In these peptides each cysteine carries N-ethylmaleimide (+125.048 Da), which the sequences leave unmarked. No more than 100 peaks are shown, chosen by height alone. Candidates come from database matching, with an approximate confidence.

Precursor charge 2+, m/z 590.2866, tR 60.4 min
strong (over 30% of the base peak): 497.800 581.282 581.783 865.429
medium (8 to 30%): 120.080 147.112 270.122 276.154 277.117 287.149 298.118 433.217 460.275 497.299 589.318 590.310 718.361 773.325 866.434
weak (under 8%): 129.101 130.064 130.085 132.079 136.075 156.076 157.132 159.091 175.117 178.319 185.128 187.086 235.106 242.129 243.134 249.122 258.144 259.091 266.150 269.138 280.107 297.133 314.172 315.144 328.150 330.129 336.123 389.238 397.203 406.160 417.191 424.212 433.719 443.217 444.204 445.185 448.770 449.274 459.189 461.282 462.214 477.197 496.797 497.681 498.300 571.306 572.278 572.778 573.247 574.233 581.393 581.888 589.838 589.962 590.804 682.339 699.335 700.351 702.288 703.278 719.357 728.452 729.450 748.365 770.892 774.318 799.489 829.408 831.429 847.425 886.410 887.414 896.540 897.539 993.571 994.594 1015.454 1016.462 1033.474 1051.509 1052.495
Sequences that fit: {"QWFEEALEK": "very high, 99%"}
Theoretical neutral mass: 1178.5608 Da
Stretches of unproven order: none
Assigned peaks: 581.282 is p-H2O++; 865.429 is y7; 581.783 is p-H2O++ M+1; 718.361 is y6; 120.080 is F immonium; 460.275 is y4; 287.149 is a2; 433.217 is y7++; 147.112 is y1; 866.434 is y7 M+1; 773.325 is b6-H2O; 277.117 is int FE; 276.154 is y2; 298.118 is b2-NH3; 297.133 is b2-H2O; 886.410 is b7-H2O; 700.351 is y6-H2O; 258.144 is y2-H2O; 1015.454 is b8-H2O; 445.185 is b3-NH3; 389.238 is y3; 702.288 is b5-H2O; 129.101 is y1-H2O; 315.144 is b2; 424.212 is y7-H2O++; 433.719 is y7++ M+1; 130.085 is y1-NH3; 1051.509 is y8; 406.160 is int FEE; 573.247 is b4-H2O; 159.091 is W immonium; 703.278 is b5-NH3; 571.306 is y5-H2O; 157.132 is int AL-CO; 249.122 is int FE-CO; 444.204 is b3-H2O; 574.233 is b4-NH3; 259.091 is int EE; 477.197 is int FEEA; 1016.462 is b8-H2O M+1; 330.129 is int EEA; 887.414 is b7-H2O M+1; 847.425 is y7-H2O; 243.134 is int LE; 462.214 is b3; 185.128 is int AL; 461.282 is y4 M+1; 314.172 is int EAL

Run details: Species listed for the study: Yarrowia lipolytica and Rhodotorula toruloides. The protease here was trypsin. Fragmentation | HCD.